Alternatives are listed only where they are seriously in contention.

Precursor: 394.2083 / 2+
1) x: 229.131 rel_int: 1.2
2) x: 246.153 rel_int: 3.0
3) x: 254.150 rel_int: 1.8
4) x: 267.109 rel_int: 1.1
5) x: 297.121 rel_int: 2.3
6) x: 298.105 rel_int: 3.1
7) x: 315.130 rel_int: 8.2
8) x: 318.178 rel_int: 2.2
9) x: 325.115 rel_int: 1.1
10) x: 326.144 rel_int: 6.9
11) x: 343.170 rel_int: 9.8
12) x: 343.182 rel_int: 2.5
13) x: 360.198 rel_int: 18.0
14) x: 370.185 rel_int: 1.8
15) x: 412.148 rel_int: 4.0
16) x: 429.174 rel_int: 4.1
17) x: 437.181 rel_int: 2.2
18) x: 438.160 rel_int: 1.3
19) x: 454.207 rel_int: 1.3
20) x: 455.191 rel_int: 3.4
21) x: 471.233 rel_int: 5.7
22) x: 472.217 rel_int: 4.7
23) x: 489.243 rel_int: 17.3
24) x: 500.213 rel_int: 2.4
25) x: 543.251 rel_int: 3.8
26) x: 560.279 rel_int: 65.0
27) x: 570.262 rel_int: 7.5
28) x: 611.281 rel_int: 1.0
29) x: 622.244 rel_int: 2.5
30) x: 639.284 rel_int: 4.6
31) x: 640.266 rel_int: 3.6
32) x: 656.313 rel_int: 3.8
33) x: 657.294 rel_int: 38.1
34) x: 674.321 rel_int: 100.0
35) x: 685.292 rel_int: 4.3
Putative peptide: INAENAR - firm, 99%
Formula: C31H54N12O12; Precursor error: +4.6 ppm; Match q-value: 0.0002; From protein: Biotin carboxylase (CCNA_01961, A0A0H3CAS3); Neutral mass: 786.402 Da; Order not shown by the fragments: A6-R7
Peak assignments:
m/z 229.131: y2-NH3
m/z 246.153: y2
m/z 297.121: internal NAE-H2O
m/z 315.130: internal NAE
m/z 343.170: y3-NH3
m/z 360.198: y3
m/z 429.174: internal NAEN
m/z 471.233: y4-H2O
m/z 472.217: y4-NH3
m/z 489.243: y4
m/z 543.251: y5-NH3
m/z 560.279: y5
m/z 656.313: y6-H2O
m/z 657.294: y6-NH3
m/z 674.321: y6

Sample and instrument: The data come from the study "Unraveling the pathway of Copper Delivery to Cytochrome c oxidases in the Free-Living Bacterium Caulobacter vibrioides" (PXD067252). The analysed material came from Caulobacter vibrioides NA1000. Sample details: strain: NA1000; material: whole cells. Cleaved with trypsin. Spectra were acquired on timsTOF Pro.